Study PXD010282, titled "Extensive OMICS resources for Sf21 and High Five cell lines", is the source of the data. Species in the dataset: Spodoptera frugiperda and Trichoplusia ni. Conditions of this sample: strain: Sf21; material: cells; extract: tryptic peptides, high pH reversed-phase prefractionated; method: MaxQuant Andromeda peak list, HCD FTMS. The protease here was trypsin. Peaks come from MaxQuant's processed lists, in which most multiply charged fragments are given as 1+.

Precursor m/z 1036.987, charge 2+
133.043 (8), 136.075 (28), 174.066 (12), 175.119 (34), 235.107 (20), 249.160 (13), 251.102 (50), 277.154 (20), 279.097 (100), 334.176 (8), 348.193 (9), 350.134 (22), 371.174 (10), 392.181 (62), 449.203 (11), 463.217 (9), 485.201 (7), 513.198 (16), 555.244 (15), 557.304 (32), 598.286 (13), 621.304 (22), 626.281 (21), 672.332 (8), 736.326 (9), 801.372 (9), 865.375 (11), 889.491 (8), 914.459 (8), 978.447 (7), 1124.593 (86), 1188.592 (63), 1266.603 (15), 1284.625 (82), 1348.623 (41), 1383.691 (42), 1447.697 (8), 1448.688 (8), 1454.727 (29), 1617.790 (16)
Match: DYIYAVC[Carbamidomethyl]PLLEDALM[Oxidation]DR (almost certain)
Mods: carbamidomethylation on C7 and oxidation on M15; Chemical formula: C91H141N21O30S2; Theoretical neutral mass: 2071.9595 Da; Explained intensity: 89%; Bonds covered: 11 of 16; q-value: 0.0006; Observed mass: 2071.959 Da; Order not fixed by the main ion series: D1-Y2, P8-L9, A13-D16
Fragment matches: {"b2": 279.097, "y10-CH4SO": 1124.593, "y11-CH4SO": 1284.625, "y10": 1188.592, "b3": 392.181, "a2": 251.102, "y12-CH4SO": 1383.691, "y11": 1348.623, "y1": 175.119, "y5-CH4SO": 557.304, "y13-CH4SO": 1454.727, "immonium Y": 136.075, "y5": 621.304, "b5": 626.281, "YI internal": 277.154, "YA internal": 235.107, "y14-CH4SO": 1617.790, "b4": 555.244, "a5": 598.286, "YI-CO internal": 249.160, "y7": 865.375, "C[Carbamidomethyl]PL internal": 371.174, "IYA internal": 348.193, "y6": 736.326, "y7-CH4SO": 801.372, "y6-CH4SO": 672.332, "immonium C(cam)": 133.043, "YAV internal": 334.176, "y12": 1447.697, "y8-CH4SO": 914.459, "y8": 978.447}